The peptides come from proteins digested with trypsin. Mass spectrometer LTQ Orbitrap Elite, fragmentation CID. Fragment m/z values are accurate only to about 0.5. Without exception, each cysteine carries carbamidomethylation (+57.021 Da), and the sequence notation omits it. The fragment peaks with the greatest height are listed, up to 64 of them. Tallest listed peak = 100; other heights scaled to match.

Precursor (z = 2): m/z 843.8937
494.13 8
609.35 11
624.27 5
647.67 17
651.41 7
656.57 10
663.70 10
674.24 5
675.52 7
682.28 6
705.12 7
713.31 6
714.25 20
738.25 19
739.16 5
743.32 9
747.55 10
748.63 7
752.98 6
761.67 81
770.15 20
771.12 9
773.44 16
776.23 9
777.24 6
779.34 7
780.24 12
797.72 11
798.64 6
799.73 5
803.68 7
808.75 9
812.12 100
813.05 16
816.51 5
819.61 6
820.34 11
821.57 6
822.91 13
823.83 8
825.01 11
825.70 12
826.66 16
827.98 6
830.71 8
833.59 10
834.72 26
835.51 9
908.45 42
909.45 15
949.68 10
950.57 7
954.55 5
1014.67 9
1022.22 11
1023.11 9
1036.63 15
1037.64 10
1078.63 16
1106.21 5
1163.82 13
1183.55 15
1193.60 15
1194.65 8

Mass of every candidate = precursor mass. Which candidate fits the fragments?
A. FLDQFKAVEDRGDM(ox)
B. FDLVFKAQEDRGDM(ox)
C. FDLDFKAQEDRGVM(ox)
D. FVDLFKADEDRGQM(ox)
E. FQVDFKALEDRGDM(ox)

Candidate A. b and y ions matched: 16 for A, 12 for B, 4 for C, 4 for D and 10 for E.

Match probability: 99%
What each peak is: 494.13 y4; 609.35 y5; 651.41 b5; 656.57 y11^2; 738.25 y6; 739.16 y6+i; 761.67 b13^2 or y13-H2O^2; 779.34 b6; 820.34 y7-NH3; 908.45 y8; 909.45 y8+i; 949.68 b8; 950.57 b8+i; 1036.63 y9; 1037.64 y9+i; 1078.63 b9; 1183.55 y10; 1193.60 b10; 1194.65 b10+i